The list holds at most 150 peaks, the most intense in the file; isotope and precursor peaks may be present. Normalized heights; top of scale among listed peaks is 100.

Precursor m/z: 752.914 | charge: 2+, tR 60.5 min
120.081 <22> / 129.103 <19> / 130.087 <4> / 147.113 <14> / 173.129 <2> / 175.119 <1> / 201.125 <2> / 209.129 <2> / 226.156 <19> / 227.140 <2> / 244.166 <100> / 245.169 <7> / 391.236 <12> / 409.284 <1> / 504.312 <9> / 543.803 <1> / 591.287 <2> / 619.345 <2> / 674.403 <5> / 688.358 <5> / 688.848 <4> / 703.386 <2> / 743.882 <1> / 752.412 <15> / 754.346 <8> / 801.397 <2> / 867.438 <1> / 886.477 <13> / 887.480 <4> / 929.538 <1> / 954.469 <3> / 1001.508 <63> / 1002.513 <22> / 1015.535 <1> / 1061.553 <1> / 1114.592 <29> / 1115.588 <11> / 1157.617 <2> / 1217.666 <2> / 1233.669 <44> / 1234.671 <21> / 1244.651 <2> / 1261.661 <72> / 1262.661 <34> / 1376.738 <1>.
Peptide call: VTFGLRPDDIFPK (0.99)
Modifications: none; Molecular formula: C71H109N17O19; Theoretical neutral mass: 1503.8086 Da; Intensity explained: 91%; Protein: Sugar ABC transporter, ATP-binding protein (BruAb1_0233, Q57FE4); Organism: Brucella abortus; Precursor neutral mass: 1503.813 Da; Order not shown by the fragments: G4-R6, P7-D8
Matched peaks:
* 147.113 = y1
* 244.166 = y2
* 391.236 = y3
* 504.312 = y4
* 619.345 = y5
* 1157.617 = y10
* 703.386 = y12(2+)
* 201.125 = b2
* 674.403 = b6
* 886.477 = b8
* 1001.508 = b9
* 1114.592 = b10
* 1261.661 = b11
* 129.103 = y1-H2O
* 130.087 = y1-NH3
* 226.156 = y2-H2O
* 227.140 = y2-NH3
* 1244.651 = b11-NH3
* 173.129 = a2
* 1233.669 = a11
* 120.081 = imm(F)
* 245.169 = y2+i
* 887.480 = b8+i
* 1002.513 = b9+i
* 1115.588 = b10+i
* 1234.671 = a11+i
* 1262.661 = b11+i

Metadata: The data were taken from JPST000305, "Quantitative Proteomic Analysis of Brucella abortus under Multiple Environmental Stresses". Source organism: Brucella abortus. Conditions of this sample: strain: 104-M; material: cells. The digesting enzyme was trypsin. Mass spectrometer: Q Exactive.